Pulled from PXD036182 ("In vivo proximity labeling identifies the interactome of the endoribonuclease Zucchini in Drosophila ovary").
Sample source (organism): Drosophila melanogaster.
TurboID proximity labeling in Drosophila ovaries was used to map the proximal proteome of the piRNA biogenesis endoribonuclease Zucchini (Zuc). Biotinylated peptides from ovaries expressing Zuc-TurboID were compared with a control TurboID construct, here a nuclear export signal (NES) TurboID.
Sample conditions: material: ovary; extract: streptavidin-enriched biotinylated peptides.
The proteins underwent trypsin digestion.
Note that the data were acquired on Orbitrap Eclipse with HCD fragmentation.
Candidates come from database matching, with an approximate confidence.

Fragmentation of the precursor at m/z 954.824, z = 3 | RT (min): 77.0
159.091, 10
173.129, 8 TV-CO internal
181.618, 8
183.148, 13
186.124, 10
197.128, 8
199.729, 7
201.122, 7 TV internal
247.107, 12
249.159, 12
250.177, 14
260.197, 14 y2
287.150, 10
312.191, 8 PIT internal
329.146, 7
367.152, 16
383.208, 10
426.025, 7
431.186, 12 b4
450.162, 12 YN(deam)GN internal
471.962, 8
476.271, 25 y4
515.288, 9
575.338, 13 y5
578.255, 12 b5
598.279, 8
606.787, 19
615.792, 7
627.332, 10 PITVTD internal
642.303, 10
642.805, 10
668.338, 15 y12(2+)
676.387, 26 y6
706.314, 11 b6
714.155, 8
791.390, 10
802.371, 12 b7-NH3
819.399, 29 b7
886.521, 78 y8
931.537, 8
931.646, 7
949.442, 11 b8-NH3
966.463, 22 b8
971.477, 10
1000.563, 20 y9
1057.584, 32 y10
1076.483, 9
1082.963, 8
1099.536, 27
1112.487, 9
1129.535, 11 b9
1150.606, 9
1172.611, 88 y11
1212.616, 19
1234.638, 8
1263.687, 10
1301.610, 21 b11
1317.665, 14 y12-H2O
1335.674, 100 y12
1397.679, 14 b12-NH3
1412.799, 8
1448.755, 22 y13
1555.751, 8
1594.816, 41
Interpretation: STNQFQIFYTALLYN(deam)GNPITVTDLK (prob. 99%)
Matched intensity: 61%
Taxon: Drosophila melanogaster
Measured neutral mass: 2861.450 Da
Stretches of unproven order: S1-Q4, T10-A11, P18-I19, T22-D23, L24-K25